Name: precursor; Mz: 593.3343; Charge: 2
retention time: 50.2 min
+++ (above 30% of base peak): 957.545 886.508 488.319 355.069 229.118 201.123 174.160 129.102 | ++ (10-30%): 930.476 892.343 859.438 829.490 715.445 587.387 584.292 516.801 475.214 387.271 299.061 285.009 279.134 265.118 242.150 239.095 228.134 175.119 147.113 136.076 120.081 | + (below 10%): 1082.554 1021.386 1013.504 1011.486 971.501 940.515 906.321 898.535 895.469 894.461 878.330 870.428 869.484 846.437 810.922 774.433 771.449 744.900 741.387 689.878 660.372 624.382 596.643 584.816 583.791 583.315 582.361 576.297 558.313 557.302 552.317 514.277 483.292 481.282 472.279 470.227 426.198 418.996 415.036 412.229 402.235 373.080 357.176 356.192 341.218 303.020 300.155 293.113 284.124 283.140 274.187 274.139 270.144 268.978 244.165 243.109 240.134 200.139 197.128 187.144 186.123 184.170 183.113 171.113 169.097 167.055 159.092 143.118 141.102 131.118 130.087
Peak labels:
175.12,y1
274.19,y2
387.27,y3
488.32,y4
587.39,y5
715.45,y6
829.49,y7
886.51,y8
957.55,y9
229.12,b2
300.16,b3
357.18,b4
869.48,y8-NH3
940.52,y9-NH3
894.46,b9-H2O
201.12,a2
584.82,prec-NH3++
242.15,int LAG
243.11,int AGN
356.19,int LAGN
895.47,b9-H2O isotope
Likeliest peptide: DLAGNQVTIVR
How sure: confident
Modifications: none
Chemical formula: C50H88N16O17
Calculated mass: 1184.6513 Da
Share of listed intensity explained: 35%
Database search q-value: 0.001
Source protein: proline--tRNA ligase (CAALFM_C703660CA, Q59R20)
Residues: 548-558
Observed mass: 1184.654 Da
Residues whose order the peaks leave open: D1-L2

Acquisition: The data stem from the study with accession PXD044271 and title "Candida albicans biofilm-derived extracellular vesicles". Sample organism: Candida albicans. Sample details: strain: SC5314; material: biofilm-derived extracellular vesicles; medium: RPMI 1640 with HEPES; time: 48 h biofilm growth. The digesting enzyme was trypsin. The mass spectrometer was Q Exactive HF.